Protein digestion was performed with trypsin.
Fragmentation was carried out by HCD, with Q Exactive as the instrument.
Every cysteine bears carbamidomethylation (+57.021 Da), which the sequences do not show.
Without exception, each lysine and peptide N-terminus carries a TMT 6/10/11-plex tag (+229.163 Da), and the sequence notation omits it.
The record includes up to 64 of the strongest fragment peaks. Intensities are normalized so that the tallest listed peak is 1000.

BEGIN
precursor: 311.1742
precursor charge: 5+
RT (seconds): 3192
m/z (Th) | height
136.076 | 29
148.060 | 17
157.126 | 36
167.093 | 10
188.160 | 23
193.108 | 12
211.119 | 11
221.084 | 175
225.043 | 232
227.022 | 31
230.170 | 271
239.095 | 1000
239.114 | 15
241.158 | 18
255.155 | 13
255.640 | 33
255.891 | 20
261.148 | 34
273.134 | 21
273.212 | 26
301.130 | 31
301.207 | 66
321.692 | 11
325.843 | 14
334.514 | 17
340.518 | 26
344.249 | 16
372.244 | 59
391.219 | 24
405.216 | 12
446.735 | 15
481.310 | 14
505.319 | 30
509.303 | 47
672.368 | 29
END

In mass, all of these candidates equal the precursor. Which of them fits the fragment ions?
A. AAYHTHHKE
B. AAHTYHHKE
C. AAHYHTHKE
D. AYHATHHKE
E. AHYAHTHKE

C
b and y ions with a match: 6 for A, 7 for B, 9 for C, 5 for D and 6 for E.

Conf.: firm
Peaks accounted for: intact tag 230.17; b1 301.21; b2 372.24; b3 509.30; y2 505.32; b4 672.37; Imm-Y 136.08; a1 273.21; y1 148.06; a2 344.25; b6-18^2 446.74; a3 481.31; b3^2 255.16; b5^2 405.22; y3^2 321.69